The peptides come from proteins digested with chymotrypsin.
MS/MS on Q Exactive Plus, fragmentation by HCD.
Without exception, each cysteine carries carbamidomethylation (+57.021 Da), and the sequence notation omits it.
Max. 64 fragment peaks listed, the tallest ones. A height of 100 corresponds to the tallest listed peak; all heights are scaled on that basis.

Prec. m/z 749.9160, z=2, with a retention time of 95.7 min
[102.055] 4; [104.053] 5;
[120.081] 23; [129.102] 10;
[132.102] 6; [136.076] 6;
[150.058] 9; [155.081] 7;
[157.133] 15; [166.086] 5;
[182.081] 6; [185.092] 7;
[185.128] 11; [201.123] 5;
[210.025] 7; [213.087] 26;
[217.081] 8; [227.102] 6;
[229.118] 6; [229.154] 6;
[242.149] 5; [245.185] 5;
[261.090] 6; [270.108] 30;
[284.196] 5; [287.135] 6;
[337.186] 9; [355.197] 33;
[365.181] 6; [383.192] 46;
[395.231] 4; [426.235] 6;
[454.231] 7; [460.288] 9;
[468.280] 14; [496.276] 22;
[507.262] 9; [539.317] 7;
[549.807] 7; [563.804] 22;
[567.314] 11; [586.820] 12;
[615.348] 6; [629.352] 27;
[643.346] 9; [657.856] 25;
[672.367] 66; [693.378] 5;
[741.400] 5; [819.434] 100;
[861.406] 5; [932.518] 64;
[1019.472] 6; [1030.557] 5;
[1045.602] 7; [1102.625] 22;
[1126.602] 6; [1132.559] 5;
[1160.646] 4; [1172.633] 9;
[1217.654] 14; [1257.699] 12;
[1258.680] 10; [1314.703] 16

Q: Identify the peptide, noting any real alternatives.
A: LAPDGLIFPDRATL (99%)

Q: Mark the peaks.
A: 819.434 (y7) | 672.367 (y6) | 932.518 (y8) | 383.192 (int. PDGL) | 270.108 (int. PDG) | 213.087 (int. PD) | 657.856 (y12^2) | 120.081 (imm. F) | 496.276 (int. PDGLI) | 1102.625 (y10) | 1314.703 (y12) | 157.133 (a2) | 1217.654 (y11) | 567.314 (b6) | 185.128 (b2) | 643.346 (int. PDGLIF) | 460.288 (y4) | 185.092 (int. PD-28) | 1045.602 (y9) | 454.231 (b5) | 539.317 (a6) | 132.102 (y1) | 426.235 (a5) | 741.400 (prec-17^2) | 693.378 (y13^2) | 284.196 (int. GLI)

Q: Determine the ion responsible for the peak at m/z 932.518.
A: The ion at m/z 932.518 is y8, corresponding to the last 8 residues (IFPDRATL), charge 1+.

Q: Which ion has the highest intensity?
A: The m/z 819.434 peak is y7, meaning the last 7 residues (FPDRATL), charge 1+.

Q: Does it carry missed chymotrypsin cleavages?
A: n = 2; after L1 and L6.